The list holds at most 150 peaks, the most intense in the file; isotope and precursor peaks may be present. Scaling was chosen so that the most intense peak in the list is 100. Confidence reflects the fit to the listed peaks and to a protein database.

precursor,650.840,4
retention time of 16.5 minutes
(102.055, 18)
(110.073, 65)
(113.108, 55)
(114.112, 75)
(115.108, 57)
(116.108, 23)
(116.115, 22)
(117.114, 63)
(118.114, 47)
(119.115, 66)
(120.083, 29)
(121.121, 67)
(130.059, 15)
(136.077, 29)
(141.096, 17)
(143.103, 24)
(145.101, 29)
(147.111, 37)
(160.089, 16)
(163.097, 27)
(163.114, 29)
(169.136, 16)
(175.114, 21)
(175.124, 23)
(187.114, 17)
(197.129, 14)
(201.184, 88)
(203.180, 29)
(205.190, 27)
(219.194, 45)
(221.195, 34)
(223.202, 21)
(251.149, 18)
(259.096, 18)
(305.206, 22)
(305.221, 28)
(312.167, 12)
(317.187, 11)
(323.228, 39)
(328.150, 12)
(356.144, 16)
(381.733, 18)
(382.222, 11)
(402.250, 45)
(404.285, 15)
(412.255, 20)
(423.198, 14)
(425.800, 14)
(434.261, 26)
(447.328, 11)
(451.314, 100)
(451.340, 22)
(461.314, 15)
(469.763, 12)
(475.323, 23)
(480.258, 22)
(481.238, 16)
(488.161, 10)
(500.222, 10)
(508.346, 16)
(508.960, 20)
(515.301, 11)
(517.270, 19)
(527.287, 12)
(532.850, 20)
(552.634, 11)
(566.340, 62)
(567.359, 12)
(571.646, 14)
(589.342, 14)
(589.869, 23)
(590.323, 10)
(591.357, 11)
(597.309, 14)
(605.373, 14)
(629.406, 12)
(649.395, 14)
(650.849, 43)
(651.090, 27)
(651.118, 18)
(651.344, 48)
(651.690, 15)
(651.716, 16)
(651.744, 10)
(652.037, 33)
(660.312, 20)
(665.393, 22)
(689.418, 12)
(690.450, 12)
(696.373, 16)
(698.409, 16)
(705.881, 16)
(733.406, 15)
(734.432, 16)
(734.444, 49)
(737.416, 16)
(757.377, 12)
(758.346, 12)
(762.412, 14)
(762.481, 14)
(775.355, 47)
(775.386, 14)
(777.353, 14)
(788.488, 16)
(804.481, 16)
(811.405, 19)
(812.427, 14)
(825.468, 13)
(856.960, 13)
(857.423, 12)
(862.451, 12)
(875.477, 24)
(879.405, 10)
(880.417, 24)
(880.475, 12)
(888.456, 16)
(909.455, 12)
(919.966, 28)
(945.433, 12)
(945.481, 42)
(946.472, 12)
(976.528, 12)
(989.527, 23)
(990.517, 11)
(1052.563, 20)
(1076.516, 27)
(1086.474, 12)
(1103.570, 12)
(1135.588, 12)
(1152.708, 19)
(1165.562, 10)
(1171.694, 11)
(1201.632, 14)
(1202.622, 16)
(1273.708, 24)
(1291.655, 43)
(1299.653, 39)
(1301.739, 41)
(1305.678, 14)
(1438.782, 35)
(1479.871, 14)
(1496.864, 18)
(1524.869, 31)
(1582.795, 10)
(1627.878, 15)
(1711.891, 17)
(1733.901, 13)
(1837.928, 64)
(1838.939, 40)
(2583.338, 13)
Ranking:
1) (+304.21)-RFEK(+304.21)PEEMGIEEDNIR [highly likely]
Mods: an iTRAQ 8-plex tag on the N-terminus and an iTRAQ 8-plex tag on K4
Chemical formula: C98[13C]14H182N30[15N]2O36S
Calculated mass: 2599.3526 Da
Residues the ladder does not order: F2-E3, K4-E6, N14-R16
Ion assignments:
mz,ion
402.250,y3 +NIR
517.270,y4 +D
775.355,y6 +EE
888.456,y7 +I
945.481,y8 +G
1076.516,y9 +M
461.314,b1 +(+304.21)-R
737.416,b3 +FE
698.409,b6++ +K(+304.21)PE
1524.869,b7 +E
508.960,b7+++
552.634,b8+++ +M
856.960,b9++ +G
571.646,b9+++
758.346,y6-NH3
591.357,b2-NH3
1152.708,b4-NH3
689.418,b6-H2O++
1496.864,a7
650.849,p++++
102.055,imm E
113.108,reporter ion
114.112,reporter ion
115.108,reporter ion
116.108,reporter ion
116.115,reporter ion
117.114,reporter ion
118.114,reporter ion
119.115,reporter ion
121.121,reporter ion
Probable co-eluting peptide: (+304.21)-VAEEAANNLPEGK(+304.21)/3 at m/z 650.69, with b4 733.406, y4 734.432, b6 875.477, b7 989.527, b8 1103.570

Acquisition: The sample was obtained from Arachis hypogaea. Conditions of this sample: run type: fraction series; material: shell; extract: high-pH reversed-phase peptide fraction; itraq channels: mixed treatment conditions. The proteins underwent trypsin digestion. Note that the instrument was TripleTOF 5600.